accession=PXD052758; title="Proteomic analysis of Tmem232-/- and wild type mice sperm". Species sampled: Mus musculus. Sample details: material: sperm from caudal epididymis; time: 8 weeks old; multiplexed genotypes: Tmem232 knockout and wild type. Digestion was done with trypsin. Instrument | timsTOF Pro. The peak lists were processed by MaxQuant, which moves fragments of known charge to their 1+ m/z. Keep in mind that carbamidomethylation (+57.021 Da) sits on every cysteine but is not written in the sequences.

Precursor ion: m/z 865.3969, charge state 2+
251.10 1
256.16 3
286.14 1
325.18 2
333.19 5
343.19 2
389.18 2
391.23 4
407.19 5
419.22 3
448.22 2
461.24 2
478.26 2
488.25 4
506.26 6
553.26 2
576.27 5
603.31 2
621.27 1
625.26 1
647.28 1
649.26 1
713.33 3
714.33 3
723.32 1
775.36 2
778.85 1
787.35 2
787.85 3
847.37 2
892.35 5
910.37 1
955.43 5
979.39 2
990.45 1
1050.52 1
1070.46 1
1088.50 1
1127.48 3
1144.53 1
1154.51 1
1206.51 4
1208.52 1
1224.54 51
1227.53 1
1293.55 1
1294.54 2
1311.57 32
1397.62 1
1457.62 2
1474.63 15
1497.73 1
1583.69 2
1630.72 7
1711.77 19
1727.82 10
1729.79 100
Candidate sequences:
* VGVYSPGDNQHQDWK (prob. 0.99)
Modifications: none | Chemical formula: C76H108N22O25 | Calculated mass: 1728.7856 Da | Share of listed intensity explained: 80% | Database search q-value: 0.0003 | Protein match: A-kinase anchor protein 3 (Akap3, O88987) | Residues: 17-31 | Taxon: Mus musculus
Peak annotations:
y2 333.19
y3 448.22
y4 576.27
y5 713.33
y7 955.43
y8 1070.46
y9 1127.48
y10 1224.54
y11 1311.57
y12 1474.63
y13++ 787.35
y14 1630.72
b3 256.16
b4 419.22
b5 506.26
b6 603.31
b8 775.36
b11 1154.51
b13 1397.62
b14 1583.69
y10-H2O 1206.51
y11-H2O 1293.55
y11-NH3 1294.54
y11-H2O++ 647.28
y12-NH3 1457.62
b5-H2O 488.25
a4 391.23
a5 478.26
precursor 1729.79
internal-YS 251.10
internal-GVYS 407.19
internal-PGDNQH 649.26